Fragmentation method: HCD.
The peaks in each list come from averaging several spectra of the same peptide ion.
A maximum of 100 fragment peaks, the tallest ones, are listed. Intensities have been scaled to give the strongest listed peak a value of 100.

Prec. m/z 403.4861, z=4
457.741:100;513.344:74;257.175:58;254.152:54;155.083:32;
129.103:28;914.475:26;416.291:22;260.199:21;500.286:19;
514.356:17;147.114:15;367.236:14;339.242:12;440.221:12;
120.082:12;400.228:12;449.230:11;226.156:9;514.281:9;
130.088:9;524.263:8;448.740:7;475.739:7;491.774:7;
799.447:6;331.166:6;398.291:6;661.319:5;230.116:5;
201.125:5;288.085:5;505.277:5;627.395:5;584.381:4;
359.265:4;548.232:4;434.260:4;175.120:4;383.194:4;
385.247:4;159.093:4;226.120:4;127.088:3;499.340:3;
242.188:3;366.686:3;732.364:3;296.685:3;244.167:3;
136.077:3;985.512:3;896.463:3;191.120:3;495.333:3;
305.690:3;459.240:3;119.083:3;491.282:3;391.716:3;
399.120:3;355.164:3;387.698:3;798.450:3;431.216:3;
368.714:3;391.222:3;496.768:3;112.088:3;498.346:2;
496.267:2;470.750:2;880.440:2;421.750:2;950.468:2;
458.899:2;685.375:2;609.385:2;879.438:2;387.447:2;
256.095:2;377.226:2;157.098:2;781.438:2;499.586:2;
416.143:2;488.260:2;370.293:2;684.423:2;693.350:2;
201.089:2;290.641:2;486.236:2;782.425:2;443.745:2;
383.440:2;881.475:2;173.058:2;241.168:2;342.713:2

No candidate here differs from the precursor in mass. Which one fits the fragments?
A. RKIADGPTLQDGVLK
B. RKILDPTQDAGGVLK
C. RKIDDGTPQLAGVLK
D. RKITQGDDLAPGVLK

Answer: D (RKITQGDDLAPGVLK). Tally of matched b and y ions: 6 for A, 6 for B, 7 for C and 17 for D.

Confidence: almost certain
Peak assignments:
m/z 147.114: y1
m/z 260.199: y2
m/z 359.265: y3
m/z 416.291: y4
m/z 513.344: y5
m/z 257.175: y5++
m/z 584.381: y6
m/z 398.291: b3
m/z 499.340: b4
m/z 627.395: b5
m/z 684.423: b6
m/z 342.713: b6++
m/z 799.447: b7
m/z 400.228: b7++
m/z 914.475: b8
m/z 457.741: b8++
m/z 514.281: b9++
m/z 129.103: y1-H2O
m/z 130.088: y1-NH3
m/z 242.188: y2-H2O
m/z 241.168: b4-H2O++
m/z 609.385: b5-H2O
m/z 305.690: b5-NH3++
m/z 781.438: b7-H2O
m/z 782.425: b7-NH3
m/z 391.222: b7-H2O++
m/z 391.716: b7-NH3++
m/z 896.463: b8-H2O
m/z 448.740: b8-H2O++
m/z 449.230: b8-NH3++
m/z 505.277: b9-H2O++
m/z 370.293: a3
m/z 127.088: int PG-CO
m/z 155.083: int PG
m/z 157.098: int GV
m/z 173.058: int GD
m/z 226.120: int APG
m/z 230.116: int TQ
m/z 254.152: int PGV
m/z 288.085: int GDD
m/z 367.236: int PGVL
m/z 416.143: int QGDD
m/z 112.088: imm R-NH3
m/z 514.356: y5 13C